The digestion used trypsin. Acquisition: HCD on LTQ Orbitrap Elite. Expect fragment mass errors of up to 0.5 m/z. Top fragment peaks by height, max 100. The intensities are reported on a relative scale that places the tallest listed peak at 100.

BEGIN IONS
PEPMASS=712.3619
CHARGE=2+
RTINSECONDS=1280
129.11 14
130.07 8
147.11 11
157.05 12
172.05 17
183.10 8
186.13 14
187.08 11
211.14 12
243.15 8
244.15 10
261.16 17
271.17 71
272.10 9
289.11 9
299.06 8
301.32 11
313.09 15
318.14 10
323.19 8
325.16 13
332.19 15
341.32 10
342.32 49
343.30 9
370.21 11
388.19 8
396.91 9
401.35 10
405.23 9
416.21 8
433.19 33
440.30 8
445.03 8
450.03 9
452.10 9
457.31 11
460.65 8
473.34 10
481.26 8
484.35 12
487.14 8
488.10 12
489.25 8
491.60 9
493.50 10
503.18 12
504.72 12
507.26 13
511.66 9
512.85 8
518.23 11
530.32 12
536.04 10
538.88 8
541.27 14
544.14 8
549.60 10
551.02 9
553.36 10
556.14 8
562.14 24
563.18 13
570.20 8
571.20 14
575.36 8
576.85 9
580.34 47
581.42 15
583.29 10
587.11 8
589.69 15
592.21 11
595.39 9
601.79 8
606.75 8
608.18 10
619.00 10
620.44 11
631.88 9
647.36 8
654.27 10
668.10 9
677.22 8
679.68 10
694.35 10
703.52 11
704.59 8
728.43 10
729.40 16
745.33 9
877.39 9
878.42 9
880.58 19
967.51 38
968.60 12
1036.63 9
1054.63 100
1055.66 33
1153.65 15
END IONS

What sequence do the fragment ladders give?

The precursor ion at m/z 712.3619 carries charge 2+, so its neutral mass is 1422.709 Da.

y ladder (C-terminus first), start = water + proton (19.018):
y1 147.11: +128.09 = K/Q
y2 261.16: +114.05 = N
y3 332.19: +71.03 = A
y4 433.19: +101.00 = T
y5 580.34: +147.15 = F
y(n) 880.58: +300.24 = a gap (could be H + Y, or N + W, in either order)
y(n) 967.51: +86.93 = S
y(n) 1054.63: +87.12 = S
y(n) 1153.65: +99.02 = V
From the final y ion to the full peptide (MH+): 270.07 = a gap (could be N + R, in either order)

b ions, from the N-terminus, starting at a proton (1.007):
b(n) 157.05: +156.04 = a gap (could be R, or G + V, in either order)
b(n) 271.17: +114.12 = N
b(n) 370.21: +99.04 = V
b(n) 457.31: +87.10 = S
b(n) 745.33: +288.02 = an unread stretch

b 745.33 plus y 880.58 differs from the neutral mass plus two protons by 201.19 = a gap (could be N + S, in either order)
b 745.33 plus y 580.34 differs from the neutral mass plus two protons by 99.05 = V

Result: <156.04>NVSS<201.19>VFTAN(K/Q), incomplete where a mass is shown.

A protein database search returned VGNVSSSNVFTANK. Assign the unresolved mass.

VG weighs 156.090, for the gap of 156.04.
SN weighs 201.075, for the gap of 201.19.
Whole peptide: calculated 1422.710 Da, measured 1422.709.

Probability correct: 99%
Annotation:
ion	m/z
y1+	147.11
y2+	261.16
y3+	332.19
y4+	433.19
y5+	580.34
y8+	880.58
y9+	967.51
y9++	484.35
y10+	1054.63
y11+	1153.65
b2+	157.05
b3+	271.17
b4+	370.21
b5+	457.31
b8+	745.33
y2-NH3+	244.15
y4-NH3+	416.21
y7-H2O++	388.19
b5-NH3+	440.30
a4+	342.32
a2+ or y1-H2O+	129.11
prec-H2O++	703.52
y5+ iso1	581.42
y9+ iso1	968.60
y10+ iso1	1055.66